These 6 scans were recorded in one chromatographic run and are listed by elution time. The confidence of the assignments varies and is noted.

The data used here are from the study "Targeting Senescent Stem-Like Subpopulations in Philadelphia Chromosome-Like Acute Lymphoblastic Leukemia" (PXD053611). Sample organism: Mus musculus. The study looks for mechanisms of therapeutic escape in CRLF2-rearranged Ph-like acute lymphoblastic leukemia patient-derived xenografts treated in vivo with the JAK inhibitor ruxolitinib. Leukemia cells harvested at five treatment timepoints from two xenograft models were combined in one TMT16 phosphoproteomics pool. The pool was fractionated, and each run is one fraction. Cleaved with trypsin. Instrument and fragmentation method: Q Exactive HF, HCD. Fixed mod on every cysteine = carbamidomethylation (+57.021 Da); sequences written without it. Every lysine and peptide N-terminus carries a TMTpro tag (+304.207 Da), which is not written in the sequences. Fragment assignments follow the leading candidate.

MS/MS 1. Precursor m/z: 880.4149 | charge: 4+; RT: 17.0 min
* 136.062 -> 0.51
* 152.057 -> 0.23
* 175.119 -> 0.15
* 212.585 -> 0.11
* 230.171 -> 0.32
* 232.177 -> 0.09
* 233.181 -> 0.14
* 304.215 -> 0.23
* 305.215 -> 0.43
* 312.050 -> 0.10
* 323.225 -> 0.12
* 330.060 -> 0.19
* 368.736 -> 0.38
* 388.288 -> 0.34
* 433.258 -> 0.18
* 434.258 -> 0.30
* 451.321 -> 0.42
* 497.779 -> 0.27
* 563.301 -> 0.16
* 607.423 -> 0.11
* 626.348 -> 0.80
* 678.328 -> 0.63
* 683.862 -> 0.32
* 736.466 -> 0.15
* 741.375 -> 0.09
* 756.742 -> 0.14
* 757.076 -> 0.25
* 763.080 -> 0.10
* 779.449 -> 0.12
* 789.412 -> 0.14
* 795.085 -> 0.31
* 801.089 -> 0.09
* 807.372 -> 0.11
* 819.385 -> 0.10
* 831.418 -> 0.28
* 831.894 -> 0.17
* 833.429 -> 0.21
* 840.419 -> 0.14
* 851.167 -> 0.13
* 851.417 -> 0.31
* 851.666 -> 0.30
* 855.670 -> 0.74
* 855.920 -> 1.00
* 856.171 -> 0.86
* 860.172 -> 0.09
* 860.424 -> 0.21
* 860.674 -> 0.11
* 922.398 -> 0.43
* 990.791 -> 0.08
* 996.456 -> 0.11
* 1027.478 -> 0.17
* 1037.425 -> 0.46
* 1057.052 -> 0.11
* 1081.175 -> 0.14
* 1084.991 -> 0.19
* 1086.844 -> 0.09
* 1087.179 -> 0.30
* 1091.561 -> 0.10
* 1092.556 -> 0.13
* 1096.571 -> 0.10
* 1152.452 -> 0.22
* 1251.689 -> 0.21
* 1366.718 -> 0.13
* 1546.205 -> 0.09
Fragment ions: no assignments
Candidate: no reliable match

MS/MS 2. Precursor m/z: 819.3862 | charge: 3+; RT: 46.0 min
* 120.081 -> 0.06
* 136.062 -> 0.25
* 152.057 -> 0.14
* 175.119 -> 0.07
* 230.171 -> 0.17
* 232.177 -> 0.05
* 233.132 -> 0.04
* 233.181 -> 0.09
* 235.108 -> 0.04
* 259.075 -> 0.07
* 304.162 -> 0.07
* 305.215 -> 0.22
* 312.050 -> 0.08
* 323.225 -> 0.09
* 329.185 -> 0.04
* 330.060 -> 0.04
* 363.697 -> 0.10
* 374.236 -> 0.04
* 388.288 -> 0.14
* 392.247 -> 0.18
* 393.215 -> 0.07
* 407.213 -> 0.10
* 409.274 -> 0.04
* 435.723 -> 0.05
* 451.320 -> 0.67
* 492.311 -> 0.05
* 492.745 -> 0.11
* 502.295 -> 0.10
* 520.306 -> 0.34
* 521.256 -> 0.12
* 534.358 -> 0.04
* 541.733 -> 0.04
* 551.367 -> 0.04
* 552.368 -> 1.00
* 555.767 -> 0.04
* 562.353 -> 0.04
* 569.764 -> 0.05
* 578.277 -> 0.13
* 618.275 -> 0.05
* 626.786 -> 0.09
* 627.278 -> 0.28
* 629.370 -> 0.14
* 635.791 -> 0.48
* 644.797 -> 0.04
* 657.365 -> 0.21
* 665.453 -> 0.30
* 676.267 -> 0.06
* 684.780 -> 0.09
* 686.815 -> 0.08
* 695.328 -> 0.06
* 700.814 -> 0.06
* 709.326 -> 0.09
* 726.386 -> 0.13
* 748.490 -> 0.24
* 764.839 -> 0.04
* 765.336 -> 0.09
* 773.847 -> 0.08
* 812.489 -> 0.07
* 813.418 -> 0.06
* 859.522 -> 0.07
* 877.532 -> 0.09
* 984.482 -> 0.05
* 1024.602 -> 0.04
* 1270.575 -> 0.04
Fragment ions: y_1 +K 451.320, y_2 +T 552.368, y_3 +I 665.453, y_4 +M[+15.9949] 812.489, b_1 +S 392.247, b_2 +Q 520.306, b_3 +H 657.365, b_3^2 329.185, b_7^2 541.733, b_10^2 +GND 684.780, y_2-H2O 534.358, y_4-CH4SO 748.490, y_5-CH4SO 877.532, y_6-CH4SO 1024.602, b_2-H2O 502.295, b_4-H3PO4 726.386, b_4-H3PO4^2 363.697, b_5-H3PO4 813.418, b_5-H3PO4^2 407.213, b_6-H3PO4^2 435.723, b_7-H3PO4 984.482, b_7-H3PO4^2 492.745, b_8-H3PO4^2 521.256, b_9-H3PO4^2 578.277, b_10-H3PO4 1270.575, b_10-H3PO4^2 635.791, b_10-NH3^2 676.267, b_11-H3PO4^2 709.326, b_12-H3PO4^2 773.847, a_2 492.311, a_3 629.370, F immonium 120.081, cleaved tag 305.215
Candidate: SQHS[+79.9663]SGNGNDFEM[+15.9949]ITK
How sure: 95%
Share of listed intensity explained: 69% | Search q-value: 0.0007 | Protein's organism: Mus musculus

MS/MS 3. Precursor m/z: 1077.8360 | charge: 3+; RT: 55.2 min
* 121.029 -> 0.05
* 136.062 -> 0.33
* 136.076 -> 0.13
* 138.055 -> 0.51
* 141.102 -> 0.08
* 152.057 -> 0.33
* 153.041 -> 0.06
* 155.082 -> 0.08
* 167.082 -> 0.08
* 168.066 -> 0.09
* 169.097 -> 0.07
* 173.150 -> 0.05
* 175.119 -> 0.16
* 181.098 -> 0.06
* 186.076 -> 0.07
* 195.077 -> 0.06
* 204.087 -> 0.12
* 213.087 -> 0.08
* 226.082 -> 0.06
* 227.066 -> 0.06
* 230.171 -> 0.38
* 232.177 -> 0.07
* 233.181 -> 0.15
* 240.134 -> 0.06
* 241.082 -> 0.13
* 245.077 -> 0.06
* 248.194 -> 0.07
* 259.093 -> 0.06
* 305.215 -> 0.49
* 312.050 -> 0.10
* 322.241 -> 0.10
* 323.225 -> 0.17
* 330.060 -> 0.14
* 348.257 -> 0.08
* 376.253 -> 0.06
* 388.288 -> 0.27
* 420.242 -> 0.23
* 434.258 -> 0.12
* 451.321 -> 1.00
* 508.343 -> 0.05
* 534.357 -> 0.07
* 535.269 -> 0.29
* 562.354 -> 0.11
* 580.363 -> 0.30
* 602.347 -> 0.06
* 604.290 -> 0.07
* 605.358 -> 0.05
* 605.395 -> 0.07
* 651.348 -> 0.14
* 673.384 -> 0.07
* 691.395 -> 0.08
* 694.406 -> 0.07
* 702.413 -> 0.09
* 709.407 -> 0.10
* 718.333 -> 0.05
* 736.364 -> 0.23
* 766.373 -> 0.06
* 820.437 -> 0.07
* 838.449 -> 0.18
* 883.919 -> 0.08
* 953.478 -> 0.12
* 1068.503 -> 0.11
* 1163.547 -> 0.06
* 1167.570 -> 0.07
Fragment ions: y_1 +K 451.321, y_2 +E 580.363, y_3 +E 709.407, y_4 +E 838.449, y_5 +D 953.478, y_6 +D 1068.503, y_7 +V 1167.570, b_1 +D 420.242, b_2 +D 535.269, y_2-H2O 562.354, y_3-H2O 691.395, y_4-H2O 820.437, b_3-H3PO4 604.290, b_4-H3PO4 718.333, b_10-H3PO4^2 883.919, cleaved tag 305.215
Candidate: DDS[+79.9663]NEEENKDSLVDDEEEK
How sure: 98%
Share of listed intensity explained: 38% | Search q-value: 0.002 | Protein's organism: Mus musculus

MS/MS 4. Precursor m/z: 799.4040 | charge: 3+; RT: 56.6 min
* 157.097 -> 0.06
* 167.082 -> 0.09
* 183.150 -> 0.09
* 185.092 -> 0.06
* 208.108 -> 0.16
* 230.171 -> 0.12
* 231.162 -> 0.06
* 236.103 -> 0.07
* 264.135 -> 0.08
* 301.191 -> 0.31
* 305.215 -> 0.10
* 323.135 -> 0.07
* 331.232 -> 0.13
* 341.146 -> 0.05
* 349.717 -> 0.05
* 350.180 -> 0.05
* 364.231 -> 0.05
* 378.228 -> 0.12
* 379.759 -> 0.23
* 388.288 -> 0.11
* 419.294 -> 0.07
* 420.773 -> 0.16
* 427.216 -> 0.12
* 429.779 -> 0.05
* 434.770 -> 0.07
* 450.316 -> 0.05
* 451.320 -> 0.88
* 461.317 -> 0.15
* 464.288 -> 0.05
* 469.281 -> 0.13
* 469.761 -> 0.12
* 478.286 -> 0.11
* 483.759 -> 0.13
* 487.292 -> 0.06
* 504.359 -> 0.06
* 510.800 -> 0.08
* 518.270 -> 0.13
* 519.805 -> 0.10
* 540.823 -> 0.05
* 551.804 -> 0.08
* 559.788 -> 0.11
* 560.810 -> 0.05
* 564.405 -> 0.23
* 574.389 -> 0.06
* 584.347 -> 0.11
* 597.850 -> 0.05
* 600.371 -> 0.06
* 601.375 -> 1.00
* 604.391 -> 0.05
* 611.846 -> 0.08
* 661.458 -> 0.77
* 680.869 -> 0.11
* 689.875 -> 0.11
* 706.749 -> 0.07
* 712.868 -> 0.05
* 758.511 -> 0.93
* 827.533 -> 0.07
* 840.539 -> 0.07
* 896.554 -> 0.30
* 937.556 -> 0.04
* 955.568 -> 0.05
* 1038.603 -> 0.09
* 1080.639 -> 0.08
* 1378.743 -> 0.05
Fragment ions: y_1 +K 451.320, y_2 +I 564.405, y_3 +P 661.458, y_3^2 331.232, y_4 +P 758.511, y_4^2 379.759, b_1 +R 461.317, b_1^2 231.162, b_3^2 +AS[+79.9663] 350.180, b_5^2 +PG 427.216, b_6^2 +L 483.759, y_5-H3PO4 827.533, b_3-H3PO4 601.375, b_3-H3PO4^2 301.191, b_4-H3PO4^2 349.717, b_5-H3PO4^2 378.228, b_6-H3PO4^2 434.770, b_7-H3PO4 955.568, b_7-H3PO4^2 478.286, b_7-H2O^2 518.270, b_8-H3PO4^2 551.804, a_2 504.359, PS-CO internal 157.097, PS-H2O internal 167.082, PS internal 185.092, cleaved tag 305.215
Candidate: RAS[+79.9663]PGLSM[+15.9949]PSSS[+79.9663]PPIK
How sure: 80%
Also possible: RAS[+79.9663]PGLSM[+15.9949]PSS[+79.9663]SPPIK [10%]; RAS[+79.9663]PGLSM[+15.9949]PS[+79.9663]SSPPIK [10%]
Protein's organism: Mus musculus

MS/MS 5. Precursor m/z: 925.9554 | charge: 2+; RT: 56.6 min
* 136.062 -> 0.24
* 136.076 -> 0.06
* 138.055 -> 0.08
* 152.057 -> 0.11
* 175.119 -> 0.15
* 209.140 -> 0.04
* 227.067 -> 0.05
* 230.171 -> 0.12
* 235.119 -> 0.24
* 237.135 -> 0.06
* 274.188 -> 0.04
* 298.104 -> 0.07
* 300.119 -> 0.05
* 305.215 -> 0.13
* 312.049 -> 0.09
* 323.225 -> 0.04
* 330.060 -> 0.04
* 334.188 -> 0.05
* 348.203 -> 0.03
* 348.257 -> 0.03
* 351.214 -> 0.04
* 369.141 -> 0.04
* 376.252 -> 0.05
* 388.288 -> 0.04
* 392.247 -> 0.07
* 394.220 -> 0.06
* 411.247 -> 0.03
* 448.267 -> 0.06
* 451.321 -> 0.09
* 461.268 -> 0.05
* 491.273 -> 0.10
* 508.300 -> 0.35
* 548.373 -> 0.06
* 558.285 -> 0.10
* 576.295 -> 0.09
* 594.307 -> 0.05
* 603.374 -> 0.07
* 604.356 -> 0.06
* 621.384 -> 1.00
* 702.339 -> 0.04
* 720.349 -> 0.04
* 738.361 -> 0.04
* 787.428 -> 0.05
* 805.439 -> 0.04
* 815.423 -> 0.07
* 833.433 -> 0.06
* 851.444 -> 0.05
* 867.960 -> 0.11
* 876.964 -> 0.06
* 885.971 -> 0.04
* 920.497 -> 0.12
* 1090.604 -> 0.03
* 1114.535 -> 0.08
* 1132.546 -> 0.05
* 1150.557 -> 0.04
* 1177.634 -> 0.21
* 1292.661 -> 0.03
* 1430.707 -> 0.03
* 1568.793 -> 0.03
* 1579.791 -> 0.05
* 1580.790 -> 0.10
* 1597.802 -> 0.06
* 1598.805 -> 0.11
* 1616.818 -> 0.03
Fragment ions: y_1 +R 175.119, y_2 +V 274.188, y_3 +H 411.247, y_4 +P 508.300, y_5 +I 621.384, y_8 +PSD 920.497, y_10 +GL 1090.604, y_11 +S 1177.634, y_12 +D 1292.661, b_1 +S 392.247, y_3-NH3 394.220, y_4-NH3 491.273, y_5-NH3 604.356, y_7-H2O 805.439, b_2-H3PO4 461.268, b_3-H3PO4 576.295, b_5-H3PO4 720.349, b_6-H3PO4 833.433, b_9-H3PO4 1132.546, precursor-H3PO4^2 876.964, HV-CO internal 209.140, PH internal 235.119, HV internal 237.135, PSD internal 300.119, PHV internal 334.188, IPH internal 348.203, cleaved tag 305.215
Candidate: SS[+79.9663]DSGLPSDIPHVR
How sure: 95%
Share of listed intensity explained: 57% | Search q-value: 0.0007 | Protein's organism: Mus musculus

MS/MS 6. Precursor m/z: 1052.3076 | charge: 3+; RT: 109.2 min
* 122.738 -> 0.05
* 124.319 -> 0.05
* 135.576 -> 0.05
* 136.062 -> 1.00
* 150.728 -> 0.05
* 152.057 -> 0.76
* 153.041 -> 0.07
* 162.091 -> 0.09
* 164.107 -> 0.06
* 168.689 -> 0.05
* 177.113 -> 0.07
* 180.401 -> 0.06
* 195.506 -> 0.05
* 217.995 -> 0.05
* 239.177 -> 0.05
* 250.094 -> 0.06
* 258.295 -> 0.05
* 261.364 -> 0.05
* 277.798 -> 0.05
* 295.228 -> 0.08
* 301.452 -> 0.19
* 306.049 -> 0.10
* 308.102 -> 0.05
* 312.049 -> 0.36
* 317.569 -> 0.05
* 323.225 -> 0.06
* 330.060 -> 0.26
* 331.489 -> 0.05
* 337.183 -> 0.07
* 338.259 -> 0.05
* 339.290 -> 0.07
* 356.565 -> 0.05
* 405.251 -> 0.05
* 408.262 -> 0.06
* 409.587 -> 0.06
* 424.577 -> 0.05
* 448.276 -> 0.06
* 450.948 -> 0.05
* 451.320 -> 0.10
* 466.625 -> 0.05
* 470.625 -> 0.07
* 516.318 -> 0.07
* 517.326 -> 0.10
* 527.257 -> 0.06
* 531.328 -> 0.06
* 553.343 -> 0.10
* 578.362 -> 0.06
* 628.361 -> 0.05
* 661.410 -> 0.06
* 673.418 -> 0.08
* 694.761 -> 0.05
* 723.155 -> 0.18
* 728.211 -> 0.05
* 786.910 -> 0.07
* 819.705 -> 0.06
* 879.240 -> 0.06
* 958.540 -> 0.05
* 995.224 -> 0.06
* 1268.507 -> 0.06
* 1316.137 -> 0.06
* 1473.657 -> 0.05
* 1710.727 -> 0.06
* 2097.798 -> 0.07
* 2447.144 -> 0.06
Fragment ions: no assignments
Candidate: none found